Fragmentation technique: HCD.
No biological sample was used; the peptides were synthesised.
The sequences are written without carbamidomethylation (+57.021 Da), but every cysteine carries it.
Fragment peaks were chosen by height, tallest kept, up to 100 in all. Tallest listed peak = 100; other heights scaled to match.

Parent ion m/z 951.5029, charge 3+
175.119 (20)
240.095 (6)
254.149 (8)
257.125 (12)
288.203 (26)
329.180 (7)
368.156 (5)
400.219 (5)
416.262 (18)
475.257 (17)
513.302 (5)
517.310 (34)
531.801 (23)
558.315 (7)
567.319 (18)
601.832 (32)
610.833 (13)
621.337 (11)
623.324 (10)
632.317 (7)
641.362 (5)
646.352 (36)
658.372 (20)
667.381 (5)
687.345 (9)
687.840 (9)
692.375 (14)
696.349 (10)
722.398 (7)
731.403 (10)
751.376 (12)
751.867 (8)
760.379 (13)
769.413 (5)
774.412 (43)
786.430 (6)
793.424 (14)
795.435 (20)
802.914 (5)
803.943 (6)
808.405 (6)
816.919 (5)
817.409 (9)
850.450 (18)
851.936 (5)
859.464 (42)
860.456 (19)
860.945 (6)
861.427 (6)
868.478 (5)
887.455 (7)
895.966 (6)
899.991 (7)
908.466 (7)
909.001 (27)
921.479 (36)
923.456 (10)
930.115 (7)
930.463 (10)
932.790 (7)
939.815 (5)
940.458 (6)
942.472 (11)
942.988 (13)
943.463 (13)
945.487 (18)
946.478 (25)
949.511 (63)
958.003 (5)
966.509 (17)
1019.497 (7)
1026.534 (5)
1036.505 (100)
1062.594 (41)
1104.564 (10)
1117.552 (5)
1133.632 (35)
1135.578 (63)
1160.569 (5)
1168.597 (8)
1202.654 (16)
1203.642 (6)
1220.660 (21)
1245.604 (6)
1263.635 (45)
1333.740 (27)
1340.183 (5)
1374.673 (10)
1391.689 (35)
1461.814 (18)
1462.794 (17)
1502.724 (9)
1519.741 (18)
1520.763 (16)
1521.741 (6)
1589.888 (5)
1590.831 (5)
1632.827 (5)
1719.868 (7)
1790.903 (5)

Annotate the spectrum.
y1 at 175.119 | y2 at 288.203 | y3 at 416.262 | y4 at 517.310 | y5 at 646.352 | y6 at 774.412 | y7 at 921.479 | y8 at 1036.505 | y9 at 1135.578 | y10 at 1263.635 | y10²⁺ at 632.317 | y11 at 1391.689 | y11²⁺ at 696.349 | y12 at 1519.741 | y12²⁺ at 760.379 | y13 at 1632.827 | y13²⁺ at 816.919 | y14 at 1719.868 | y15 at 1790.903 | y15²⁺ at 895.966 | b5 at 621.337 | b6 at 692.375 | b7 at 793.424 | b8 at 850.450 | b9 at 949.511 | b9²⁺ at 475.257 | b10 at 1062.594 | b10²⁺ at 531.801 | b11 at 1133.632 | b11²⁺ at 567.319 | b12 at 1220.660 | b12²⁺ at 610.833 | b13 at 1333.740 | b13²⁺ at 667.381 | b14 at 1461.814 | b14²⁺ at 731.403 | b15²⁺ at 795.435 | b16²⁺ at 859.464 | b17²⁺ at 909.001 | b18²⁺ at 966.509 | b21²⁺ at 1168.597 | y9-H2O at 1117.552 | y11-NH3 at 1374.673 | y11-H2O²⁺ at 687.345 | y11-NH3²⁺ at 687.840 | y12-NH3 at 1502.724 | y12-H2O²⁺ at 751.376 | y12-NH3²⁺ at 751.867 | y13-NH3²⁺ at 808.405 | b11-H2O²⁺ at 558.315 | b12-H2O at 1202.654 | b12-NH3 at 1203.642 | b12-H2O²⁺ at 601.832 | b13-H2O²⁺ at 658.372 | b14-H2O²⁺ at 722.398 | b15-H2O²⁺ at 786.430 | b17-H2O²⁺ at 899.991 | b18-NH3²⁺ at 958.003 | precursor-H2O³⁺ at 945.487 | int QQ at 257.125 | int SLQ at 329.180 | int ASLQ at 400.219

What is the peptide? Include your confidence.
1. TRYSLATGVIASLQQQVDFQETQLR (0.99)